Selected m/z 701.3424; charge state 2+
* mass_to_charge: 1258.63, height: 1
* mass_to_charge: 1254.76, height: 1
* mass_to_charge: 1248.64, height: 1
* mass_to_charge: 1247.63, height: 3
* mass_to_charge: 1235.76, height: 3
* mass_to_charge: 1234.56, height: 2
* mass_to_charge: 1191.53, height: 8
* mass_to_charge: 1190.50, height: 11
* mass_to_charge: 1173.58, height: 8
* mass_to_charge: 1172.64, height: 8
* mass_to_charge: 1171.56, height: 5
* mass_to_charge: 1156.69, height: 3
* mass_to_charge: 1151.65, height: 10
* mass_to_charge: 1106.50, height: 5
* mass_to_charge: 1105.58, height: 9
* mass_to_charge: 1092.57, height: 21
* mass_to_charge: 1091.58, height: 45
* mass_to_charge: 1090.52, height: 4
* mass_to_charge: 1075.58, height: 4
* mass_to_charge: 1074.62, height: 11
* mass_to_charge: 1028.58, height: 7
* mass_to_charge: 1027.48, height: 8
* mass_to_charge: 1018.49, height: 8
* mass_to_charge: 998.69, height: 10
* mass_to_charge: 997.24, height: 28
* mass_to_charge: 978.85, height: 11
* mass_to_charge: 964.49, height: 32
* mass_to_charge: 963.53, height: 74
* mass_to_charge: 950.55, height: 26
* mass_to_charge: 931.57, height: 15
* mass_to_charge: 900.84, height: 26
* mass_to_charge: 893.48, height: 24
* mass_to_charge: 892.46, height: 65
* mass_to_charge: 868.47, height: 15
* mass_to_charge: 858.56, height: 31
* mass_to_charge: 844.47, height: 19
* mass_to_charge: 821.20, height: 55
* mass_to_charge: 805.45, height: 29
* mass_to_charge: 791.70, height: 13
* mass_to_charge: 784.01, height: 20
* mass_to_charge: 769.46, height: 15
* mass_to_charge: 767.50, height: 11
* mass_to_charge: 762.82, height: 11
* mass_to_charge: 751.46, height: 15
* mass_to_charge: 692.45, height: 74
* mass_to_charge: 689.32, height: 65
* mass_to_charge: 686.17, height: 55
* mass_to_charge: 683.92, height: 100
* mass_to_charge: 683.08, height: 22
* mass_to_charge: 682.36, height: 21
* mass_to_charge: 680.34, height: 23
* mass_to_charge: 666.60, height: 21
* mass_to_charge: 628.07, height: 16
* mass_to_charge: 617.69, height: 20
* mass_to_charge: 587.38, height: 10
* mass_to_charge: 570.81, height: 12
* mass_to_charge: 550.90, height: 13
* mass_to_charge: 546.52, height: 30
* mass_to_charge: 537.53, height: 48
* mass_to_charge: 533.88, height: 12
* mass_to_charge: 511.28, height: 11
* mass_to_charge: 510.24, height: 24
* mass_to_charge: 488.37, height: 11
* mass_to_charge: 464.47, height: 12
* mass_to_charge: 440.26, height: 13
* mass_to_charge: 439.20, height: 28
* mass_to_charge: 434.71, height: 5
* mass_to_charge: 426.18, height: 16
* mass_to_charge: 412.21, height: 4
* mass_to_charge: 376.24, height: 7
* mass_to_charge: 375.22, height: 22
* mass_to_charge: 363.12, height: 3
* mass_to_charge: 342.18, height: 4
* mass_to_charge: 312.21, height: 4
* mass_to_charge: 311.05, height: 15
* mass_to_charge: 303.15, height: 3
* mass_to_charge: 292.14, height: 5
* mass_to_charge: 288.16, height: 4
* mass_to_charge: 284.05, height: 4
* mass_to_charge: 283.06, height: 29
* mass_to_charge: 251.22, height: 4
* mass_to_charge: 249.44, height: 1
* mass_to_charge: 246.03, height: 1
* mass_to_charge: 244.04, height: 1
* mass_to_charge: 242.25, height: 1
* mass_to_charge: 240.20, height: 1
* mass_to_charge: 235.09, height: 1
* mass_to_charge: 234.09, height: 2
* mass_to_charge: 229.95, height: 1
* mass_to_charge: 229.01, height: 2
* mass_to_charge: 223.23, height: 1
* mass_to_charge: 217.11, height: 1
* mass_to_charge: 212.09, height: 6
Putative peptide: FYQASTSELYGK(+8), secure
Mass error: -0.1 ppm
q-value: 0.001
Protein match: GDP-mannose 4,6 dehydratase (GMDS, O60547)
Precursor neutral mass: 1400.670 Da
Stretches of unproven order: T6-E8
Peak identities: y2 at 212.09; y3 at 375.22; y4 at 488.37; y7 at 805.45; y8 at 892.46; y9 at 963.53; y10 at 1091.58; y10++ at 546.52; y11++ at 628.07; b2 at 311.05; b3 at 439.20; b4 at 510.24; b9 at 1027.48; b10 at 1190.50; b11 at 1247.63; b6-H2O at 680.34; b10-H2O at 1172.64; b10-NH3 at 1173.58; a2 at 283.06; precursor-H2O++ at 692.45; y3 isotope at 376.24; b4 isotope at 511.28; y8 isotope at 893.48; y9 isotope at 964.49; y10 isotope at 1092.57; b10 isotope at 1191.53; b11 isotope at 1248.64

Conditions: Sample from Homo sapiens. Sample conditions: strain: HEK293 Flp-In T-REx; material: GFP-Trap immunoprecipitate from whole-cell extract; treatment: doxycycline induction of GFP-tagged bait; time: 3 h induction; extract: SDS-PAGE gel slices, in-gel trypsin digest; mixed silac conditions: parental control cells (light), GFP-NHP2 (medium), GFP-GAR1 (heavy). Protease used: trypsin. Measured on LTQ Orbitrap Elite. Expect fragment mass errors of up to 0.5 m/z.